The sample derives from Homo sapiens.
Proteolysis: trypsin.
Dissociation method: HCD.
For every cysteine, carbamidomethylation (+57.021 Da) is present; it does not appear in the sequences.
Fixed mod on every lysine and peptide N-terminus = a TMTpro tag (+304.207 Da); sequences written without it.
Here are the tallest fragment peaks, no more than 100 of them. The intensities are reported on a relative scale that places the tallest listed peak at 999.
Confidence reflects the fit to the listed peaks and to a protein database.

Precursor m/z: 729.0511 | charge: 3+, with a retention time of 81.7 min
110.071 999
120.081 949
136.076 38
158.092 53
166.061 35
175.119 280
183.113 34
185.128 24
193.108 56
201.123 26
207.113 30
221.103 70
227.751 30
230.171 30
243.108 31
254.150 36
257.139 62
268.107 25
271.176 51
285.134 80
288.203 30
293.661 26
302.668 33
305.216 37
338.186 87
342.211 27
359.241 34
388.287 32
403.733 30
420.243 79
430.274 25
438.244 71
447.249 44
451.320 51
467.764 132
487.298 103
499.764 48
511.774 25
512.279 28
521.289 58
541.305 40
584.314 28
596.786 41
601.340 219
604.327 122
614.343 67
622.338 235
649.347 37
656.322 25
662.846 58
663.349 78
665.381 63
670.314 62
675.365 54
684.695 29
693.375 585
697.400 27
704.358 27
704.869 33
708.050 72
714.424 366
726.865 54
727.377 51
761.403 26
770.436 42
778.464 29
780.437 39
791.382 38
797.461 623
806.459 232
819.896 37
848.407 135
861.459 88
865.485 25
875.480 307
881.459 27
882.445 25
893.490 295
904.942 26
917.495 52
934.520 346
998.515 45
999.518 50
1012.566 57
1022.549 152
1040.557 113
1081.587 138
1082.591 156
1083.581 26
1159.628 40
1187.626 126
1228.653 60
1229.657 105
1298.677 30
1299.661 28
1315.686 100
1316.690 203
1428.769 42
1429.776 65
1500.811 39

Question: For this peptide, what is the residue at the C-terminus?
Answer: Arginine, written R.

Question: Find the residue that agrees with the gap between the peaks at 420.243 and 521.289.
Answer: A difference of 101.046 is observed; it matches threonine (T), residue mass 101.048.

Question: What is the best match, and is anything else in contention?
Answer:
  DTTALSFFHM(ox)LNGAALR 0.99

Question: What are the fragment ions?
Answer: H immonium (110.07) | F immonium (120.08) | y1-NH3+ (158.09) | y1+ (175.12) | internal-LS-H2O (183.11) | internal-AL (185.13) | internal-LS (201.12) | internal-NGA (243.11) | internal-FH-CO (257.14) | y2-NH3+ (271.18) | internal-FH (285.13) | y2+ (288.20) | tag ion (305.22) | y3-NH3+ (342.21) | y3+ (359.24) | b1+ (420.24) | y4+ (430.27) | y9-CH4SO++ (467.76) | y5+ (487.30) | y9++ (499.76) | b2+ (521.29) | y6-NH3+ (584.31) | y6+ (601.34) | b3-H2O+ (604.33) | b3+ (622.34) | b9++ (662.85) | b9++ iso1 (663.35) | a4+ (665.38) | b4-H2O+ (675.37) | b4+ (693.38) | y7-NH3+ (697.40) | y7+ (714.42) | a5+ (778.46) | y8-CH4SO+ (797.46) | b5+ (806.46) | y8+ (861.46) | b6-H2O+ (875.48) | b6+ (893.49) | y9-CH4SO+ (934.52) | y9+ (998.52) | y9+ iso1 (999.52) | a7+ (1012.57) | b7-H2O+ (1022.55) | b7+ (1040.56) | y10-CH4SO+ (1081.59) | y10-CH4SO+ iso1 (1082.59) | a8+ (1159.63) | b8+ (1187.63) | y11-CH4SO+ (1228.65) | y12-CH4SO+ (1315.69) | y13-CH4SO+ (1428.77) | y13-CH4SO+ iso1 (1429.78)

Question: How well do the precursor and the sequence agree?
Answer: The calculated m/z equals 729.0513; accordingly, the error equals -0.3 ppm.